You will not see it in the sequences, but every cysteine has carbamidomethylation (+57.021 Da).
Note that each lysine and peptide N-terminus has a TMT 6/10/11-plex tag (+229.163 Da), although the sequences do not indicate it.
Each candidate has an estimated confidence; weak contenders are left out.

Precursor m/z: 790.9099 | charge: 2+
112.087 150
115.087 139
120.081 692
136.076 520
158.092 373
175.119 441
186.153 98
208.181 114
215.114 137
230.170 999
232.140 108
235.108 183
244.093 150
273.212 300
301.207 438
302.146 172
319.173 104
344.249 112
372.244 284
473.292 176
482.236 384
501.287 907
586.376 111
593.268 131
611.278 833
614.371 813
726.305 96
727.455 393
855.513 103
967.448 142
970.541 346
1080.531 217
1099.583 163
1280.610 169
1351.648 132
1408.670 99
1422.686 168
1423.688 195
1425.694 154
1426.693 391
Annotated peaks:
175.12  y1+ +R
232.14  y2+ +G
319.17  y3+ +S
482.24  y4+ +Y
611.28  y5+ +E
726.31  y6+ +D
967.45  y8+ +LQ
1080.53  y9+ +L
1280.61  y11+ +AE
301.21  b1+ +A
372.24  b2+ +A
501.29  b3+ +E
614.37  b4+ +L
727.46  b5+ +L
855.51  b6+ +Q
970.54  b7+ +D
1099.58  b8+ +E
158.09  y1-NH3+
215.11  y2-NH3+
302.15  y3-NH3+
593.27  y5-H2O+
273.21  a1+
344.25  a2+
473.29  a3+
586.38  a4+
244.09  internal QD
112.09  imm. R-NH3
136.08  imm. Y
230.17  tag ion
What it could be:
  AAELLQDEYSGR | 0.99
Modified residues: only the fixed ones; Mass error: +0.5 ppm; Intensity explained: 80%; Cleavages seen: 11 of 11; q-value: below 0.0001; Protein match: Protein misato homolog 1 (MSTO1, Q9BUK6); Protein positions: 245-256; Protein's organism: Homo sapiens; Measured neutral mass: 1579.805 Da

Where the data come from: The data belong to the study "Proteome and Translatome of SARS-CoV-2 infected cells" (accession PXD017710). Sample source (organism): Homo sapiens. Experimental condition: run type: fraction series; material: cells; fraction: 2. Digestion of the proteins employed trypsin. Spectra were acquired by HCD fragmentation; the instrument was Q Exactive HF.